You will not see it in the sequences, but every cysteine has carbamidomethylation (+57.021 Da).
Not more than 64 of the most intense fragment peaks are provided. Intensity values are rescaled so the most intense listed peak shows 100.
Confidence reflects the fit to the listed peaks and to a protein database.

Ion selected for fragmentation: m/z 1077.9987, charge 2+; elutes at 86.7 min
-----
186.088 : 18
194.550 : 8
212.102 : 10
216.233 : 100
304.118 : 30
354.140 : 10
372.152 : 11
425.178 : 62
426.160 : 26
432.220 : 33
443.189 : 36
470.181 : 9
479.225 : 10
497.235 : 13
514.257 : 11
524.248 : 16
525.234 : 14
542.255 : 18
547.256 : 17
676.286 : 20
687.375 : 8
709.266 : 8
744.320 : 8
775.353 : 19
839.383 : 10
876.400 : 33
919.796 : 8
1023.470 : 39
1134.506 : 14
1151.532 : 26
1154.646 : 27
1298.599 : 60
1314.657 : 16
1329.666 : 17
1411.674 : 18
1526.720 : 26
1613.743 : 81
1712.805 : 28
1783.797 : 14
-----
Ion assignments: {"432.220": "y5", "547.256": "y6 +D", "676.286": "y7 +E", "775.353": "y8 +V", "876.400": "y9 +T", "1023.470": "y10 +F", "1151.532": "y11 +Q", "1298.599": "y12 +F", "1411.674": "y13 +I", "1526.720": "y14 +D", "1613.743": "y15 +S", "1712.805": "y16 +V", "372.152": "b4", "443.189": "b5 +A", "542.255": "b6 +V", "744.320": "b8 +SD", "1134.506": "y11-17", "354.140": "b4-18", "425.178": "b5-18", "426.160": "b5-17", "524.248": "b6-18", "525.234": "b6-17", "839.383": "b9-18", "186.088": "int. AN"}
Peptide call: EGANAVSDIFQFTVEDGGGNK
Confidence: 99%
PTMs: none | Chemical formula: C92H139N25O35 | Error: -1.7 ppm | Intensity explained: 69% | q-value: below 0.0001 | Precursor neutral mass: 2153.983 Da

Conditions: Biological source: Bos taurus. Sample conditions: material: anterior pituitary; treatment: high plane of nutrition; time: 21 weeks of age. Digested with trypsin. Acquisition: HCD on Q Exactive HF.